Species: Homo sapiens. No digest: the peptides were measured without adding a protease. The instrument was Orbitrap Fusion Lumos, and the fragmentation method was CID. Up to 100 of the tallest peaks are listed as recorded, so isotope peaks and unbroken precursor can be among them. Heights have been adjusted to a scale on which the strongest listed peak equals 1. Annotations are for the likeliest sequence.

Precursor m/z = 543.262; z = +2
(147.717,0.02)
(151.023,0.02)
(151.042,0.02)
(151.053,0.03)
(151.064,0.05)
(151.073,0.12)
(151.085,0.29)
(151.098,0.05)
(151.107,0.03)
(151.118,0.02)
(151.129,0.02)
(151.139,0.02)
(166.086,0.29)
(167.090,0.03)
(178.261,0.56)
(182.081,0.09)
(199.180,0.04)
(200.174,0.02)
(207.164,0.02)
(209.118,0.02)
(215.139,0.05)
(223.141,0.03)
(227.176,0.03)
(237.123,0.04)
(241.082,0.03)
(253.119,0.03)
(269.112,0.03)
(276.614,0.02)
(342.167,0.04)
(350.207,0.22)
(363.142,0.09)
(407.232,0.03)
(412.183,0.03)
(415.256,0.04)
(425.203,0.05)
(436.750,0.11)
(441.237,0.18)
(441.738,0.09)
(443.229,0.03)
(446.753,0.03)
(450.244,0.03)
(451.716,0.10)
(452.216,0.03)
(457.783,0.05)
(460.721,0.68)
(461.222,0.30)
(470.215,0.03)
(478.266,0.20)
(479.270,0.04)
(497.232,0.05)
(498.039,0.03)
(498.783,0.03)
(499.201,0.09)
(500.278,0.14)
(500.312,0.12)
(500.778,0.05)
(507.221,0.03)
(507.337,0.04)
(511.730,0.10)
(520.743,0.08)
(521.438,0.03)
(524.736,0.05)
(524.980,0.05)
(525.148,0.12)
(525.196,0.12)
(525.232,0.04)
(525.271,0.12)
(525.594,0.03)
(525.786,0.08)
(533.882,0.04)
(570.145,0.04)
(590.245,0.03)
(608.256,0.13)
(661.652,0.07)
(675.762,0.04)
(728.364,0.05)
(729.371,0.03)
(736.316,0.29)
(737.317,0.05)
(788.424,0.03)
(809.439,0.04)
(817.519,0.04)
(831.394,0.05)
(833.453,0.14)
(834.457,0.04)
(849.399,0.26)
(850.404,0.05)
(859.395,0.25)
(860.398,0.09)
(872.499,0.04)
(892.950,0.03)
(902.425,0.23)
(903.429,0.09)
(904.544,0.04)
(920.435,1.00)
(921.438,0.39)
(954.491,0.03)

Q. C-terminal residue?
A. F (phenylalanine).

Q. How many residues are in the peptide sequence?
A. The peptide is 9 residues long.

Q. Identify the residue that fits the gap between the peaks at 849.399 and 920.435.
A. The observed gap, 71.036, agrees with the residue mass of alanine (A), 71.037.

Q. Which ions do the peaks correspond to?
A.
ion	m/z
y1 +F	166.086
y2 +A	237.123
y3 +L	350.207
y4 +Q	478.266
y6 +SY	728.364
b5	608.256
b6 +Q	736.316
b7 +L	849.399
b8 +A	920.435
b2-H2O	241.082
b5-H2O	590.245
b7-H2O	831.394
b8-H2O	902.425
y1 isotope	167.090
y4 isotope	479.270
y6 isotope	729.371
b6 isotope	737.317
b7 isotope	850.404
b8-H2O isotope	903.429
b8 isotope	921.438

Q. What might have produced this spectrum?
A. EEVSYQLAF [very high]

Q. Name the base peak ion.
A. m/z 920.435: b8, the first 8 residues (EEVSYQLA), charge 1+.